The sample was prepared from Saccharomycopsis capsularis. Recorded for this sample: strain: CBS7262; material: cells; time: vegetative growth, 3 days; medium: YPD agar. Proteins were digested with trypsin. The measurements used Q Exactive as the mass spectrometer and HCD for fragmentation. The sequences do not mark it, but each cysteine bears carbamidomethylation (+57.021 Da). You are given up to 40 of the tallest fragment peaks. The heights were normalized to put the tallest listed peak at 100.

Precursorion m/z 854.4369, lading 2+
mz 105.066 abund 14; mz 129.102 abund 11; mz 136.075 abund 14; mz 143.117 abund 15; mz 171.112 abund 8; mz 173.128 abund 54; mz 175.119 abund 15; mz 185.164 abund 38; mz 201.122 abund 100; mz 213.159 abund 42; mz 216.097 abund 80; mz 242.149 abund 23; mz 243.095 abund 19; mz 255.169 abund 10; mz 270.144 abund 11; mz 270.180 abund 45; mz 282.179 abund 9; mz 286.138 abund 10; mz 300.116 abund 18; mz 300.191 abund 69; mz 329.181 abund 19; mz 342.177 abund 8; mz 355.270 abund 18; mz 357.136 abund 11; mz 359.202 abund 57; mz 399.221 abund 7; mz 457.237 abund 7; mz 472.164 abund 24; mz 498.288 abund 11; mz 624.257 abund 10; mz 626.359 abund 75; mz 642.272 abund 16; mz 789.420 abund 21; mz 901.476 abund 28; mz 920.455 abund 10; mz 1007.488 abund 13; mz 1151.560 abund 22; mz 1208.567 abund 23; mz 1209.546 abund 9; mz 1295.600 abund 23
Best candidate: SIVLSGGSSMYPGLPSR - firm
Chemical formula: C74H122N20O24S | Theoretical neutral mass: 1706.8662 Da | Precursor mass error: -4.0 ppm | Bond coverage: 10 of 16 | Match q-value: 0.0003 | Observed mass: 1706.859 Da | Residues the ladder does not order: S1-I2, G6-S8, P12-L14, P15-S16
Peak annotations: 175.119: y1, 359.202: y3, 626.359: y6, 789.420: y7, 920.455: y8, 1007.488: y9, 1208.567: y12, 1295.600: y13, 201.122: b2, 300.191: b3, 342.177: y3-NH3, 282.179: b3-H2O, 173.128: a2, 143.117: internal-GL-CO, 171.112: internal-GL, 185.164: internal-IV-CO, 213.159: internal-IV, 136.075: imm(Y)